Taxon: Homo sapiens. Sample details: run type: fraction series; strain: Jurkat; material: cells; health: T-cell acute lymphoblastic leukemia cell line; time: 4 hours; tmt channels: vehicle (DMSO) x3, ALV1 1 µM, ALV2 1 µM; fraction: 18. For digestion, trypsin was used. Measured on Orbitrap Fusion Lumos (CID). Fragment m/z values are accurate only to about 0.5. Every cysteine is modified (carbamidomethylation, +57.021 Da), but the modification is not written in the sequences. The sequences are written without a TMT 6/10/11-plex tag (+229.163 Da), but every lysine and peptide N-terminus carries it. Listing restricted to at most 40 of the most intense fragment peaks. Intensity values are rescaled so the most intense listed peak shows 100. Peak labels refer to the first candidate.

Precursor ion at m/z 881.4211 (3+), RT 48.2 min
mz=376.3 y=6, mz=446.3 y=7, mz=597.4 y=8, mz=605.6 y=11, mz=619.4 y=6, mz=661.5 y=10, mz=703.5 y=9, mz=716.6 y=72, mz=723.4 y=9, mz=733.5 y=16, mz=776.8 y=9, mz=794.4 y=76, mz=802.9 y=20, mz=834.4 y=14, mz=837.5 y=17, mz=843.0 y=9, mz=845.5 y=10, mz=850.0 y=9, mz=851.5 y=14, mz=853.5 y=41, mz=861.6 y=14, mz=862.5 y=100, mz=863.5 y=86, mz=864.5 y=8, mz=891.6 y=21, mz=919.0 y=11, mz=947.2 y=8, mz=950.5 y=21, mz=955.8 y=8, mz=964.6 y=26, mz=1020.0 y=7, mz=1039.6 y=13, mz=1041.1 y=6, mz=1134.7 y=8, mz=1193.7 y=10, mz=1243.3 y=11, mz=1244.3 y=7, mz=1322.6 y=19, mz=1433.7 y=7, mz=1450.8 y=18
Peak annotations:
ion	m/z
y1	376.3
y3	619.4
y4	716.6
y6	1039.6
y14^2	955.8
b5	733.5
b6	862.5
b9	1193.7
b9^2	597.4
y5-18	861.6
b6-17	845.5
y9^2 or b10^2	661.5
Best candidate: NNFGAEPPHQNGE[-18.0106]CYPNEK
Confidence: 40%
Close rivals: NNFGAE[-18.0106]PPHQNGECYPNEK - 20%; anything else - 40%
The doubt is over which residue is modified.
Neutral mass: 2641.241 Da